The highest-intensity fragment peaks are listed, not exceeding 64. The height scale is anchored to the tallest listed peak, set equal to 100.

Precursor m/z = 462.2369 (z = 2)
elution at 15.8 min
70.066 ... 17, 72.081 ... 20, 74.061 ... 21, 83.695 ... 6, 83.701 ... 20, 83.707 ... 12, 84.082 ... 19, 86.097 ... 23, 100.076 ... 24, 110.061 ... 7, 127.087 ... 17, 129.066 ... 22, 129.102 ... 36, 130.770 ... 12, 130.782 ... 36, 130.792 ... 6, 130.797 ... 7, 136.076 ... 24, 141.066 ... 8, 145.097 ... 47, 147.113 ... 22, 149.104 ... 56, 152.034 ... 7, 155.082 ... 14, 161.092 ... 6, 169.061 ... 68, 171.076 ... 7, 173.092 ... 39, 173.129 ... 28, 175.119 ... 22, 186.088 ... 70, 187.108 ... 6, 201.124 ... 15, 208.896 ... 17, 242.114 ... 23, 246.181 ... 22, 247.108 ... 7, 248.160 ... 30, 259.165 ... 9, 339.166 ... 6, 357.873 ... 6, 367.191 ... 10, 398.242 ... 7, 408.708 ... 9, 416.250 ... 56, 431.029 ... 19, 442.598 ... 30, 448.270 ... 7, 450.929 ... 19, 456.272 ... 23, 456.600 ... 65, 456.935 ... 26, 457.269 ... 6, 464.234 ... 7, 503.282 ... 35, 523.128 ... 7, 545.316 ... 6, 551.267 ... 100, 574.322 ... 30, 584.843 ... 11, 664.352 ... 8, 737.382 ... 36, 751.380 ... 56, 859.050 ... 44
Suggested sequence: ATSISSETK [99%]
Mods: none
Chemical formula: C37H66N10O17
Calculated mass: 922.4607 Da
Cleavages seen: 6 of 8
Species: Homo sapiens
Precursor neutral mass: 922.459 Da
What each peak is: 147.113 = y1 | 248.160 = y2 | 464.234 = y4 | 551.267 = y5 | 664.352 = y6 | 751.380 = y7 | 173.092 = b2 | 129.102 = y1-H2O | 367.191 = y7-H2O²⁺ | 155.082 = b2-H2O | 242.114 = b3-H2O | 145.097 = a2 | 74.061 = imm(T) | 84.082 = imm(K-NH3) | 86.097 = imm(L/I)

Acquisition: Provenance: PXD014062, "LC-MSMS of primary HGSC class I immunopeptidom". The sample was sourced from Homo sapiens. Tumor homogenized in CHAPS lysis buffer; MHC class I peptides immunoprecipitated with W6/32 antibody beads, dried; nano-LC C18 56-min gradient on Q Exactive HF, data-dependent top-20 MS/MS. Recorded for this sample: material: ovarian tumor tissue; clinical group: high-grade serous ovarian carcinoma; extract: MHC class I immunoprecipitated peptides (W6/32). The peptides under study were measured in the absence of a protease digestion step. These spectra were measured on Q Exactive HF.